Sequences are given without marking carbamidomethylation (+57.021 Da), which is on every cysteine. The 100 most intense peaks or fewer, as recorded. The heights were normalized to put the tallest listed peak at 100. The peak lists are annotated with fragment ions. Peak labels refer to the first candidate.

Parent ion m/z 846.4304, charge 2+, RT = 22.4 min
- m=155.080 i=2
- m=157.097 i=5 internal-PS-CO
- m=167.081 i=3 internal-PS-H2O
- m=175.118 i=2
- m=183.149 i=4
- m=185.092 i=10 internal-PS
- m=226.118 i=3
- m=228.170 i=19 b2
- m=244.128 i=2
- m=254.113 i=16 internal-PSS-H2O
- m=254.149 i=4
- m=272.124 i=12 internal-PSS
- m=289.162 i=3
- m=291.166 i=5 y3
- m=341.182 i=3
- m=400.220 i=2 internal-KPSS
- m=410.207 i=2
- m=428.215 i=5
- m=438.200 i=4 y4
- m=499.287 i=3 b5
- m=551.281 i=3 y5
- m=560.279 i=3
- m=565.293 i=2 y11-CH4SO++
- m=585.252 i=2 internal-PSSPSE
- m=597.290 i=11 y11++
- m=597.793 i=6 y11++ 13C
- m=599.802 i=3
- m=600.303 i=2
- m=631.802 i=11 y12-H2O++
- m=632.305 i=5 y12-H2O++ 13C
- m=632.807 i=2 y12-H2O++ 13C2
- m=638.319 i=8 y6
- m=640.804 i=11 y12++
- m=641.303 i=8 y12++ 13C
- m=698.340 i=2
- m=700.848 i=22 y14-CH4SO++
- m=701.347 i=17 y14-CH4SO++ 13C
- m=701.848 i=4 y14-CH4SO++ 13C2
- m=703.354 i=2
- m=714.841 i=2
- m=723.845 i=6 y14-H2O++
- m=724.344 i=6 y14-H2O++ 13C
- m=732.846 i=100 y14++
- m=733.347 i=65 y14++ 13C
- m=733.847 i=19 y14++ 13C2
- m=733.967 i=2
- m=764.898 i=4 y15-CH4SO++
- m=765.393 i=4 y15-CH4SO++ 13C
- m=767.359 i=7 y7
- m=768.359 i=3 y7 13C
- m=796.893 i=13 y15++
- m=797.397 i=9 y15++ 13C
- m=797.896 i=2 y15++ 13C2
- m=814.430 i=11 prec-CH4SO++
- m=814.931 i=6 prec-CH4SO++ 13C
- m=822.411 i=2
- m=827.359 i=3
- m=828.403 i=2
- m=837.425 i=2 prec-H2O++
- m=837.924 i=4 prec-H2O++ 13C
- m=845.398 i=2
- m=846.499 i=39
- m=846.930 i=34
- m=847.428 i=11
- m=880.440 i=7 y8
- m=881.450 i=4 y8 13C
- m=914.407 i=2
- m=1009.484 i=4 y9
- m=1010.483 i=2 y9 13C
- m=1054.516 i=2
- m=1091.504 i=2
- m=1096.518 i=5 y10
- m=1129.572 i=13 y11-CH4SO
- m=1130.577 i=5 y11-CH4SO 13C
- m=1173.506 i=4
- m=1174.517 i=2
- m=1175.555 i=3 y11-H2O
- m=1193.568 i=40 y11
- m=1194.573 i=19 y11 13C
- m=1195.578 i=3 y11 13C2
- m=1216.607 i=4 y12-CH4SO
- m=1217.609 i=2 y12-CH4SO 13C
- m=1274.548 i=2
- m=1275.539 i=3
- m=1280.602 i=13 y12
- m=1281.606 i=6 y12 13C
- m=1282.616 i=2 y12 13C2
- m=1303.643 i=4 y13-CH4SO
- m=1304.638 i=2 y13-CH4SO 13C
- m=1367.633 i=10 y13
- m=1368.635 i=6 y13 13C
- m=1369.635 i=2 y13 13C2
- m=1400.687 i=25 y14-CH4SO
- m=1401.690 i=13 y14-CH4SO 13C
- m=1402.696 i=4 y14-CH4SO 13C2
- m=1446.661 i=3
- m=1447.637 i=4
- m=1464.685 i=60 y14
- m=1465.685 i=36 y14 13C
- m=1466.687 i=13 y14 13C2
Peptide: VKPSSPSELESLM(+15.99)GSK - 99%
Molecular formula: C71H122N18O27S
Calculated mass: 1690.8448 Da
Explained intensity: 82%
Bond coverage: 13 of 15
Neutral mass: 1690.846 Da
Residues whose order the peaks leave open: G14-K16

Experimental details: Taxonomy: Nicotiana benthamiana. Sample details: material: leaf; treatment: biotin labelling; time: 2 h; extract: streptavidin enrichment of biotinylated proteins. The protein sample was treated with trypsin for digestion. For these measurements the instrument was Q Exactive and fragmentation was done by HCD.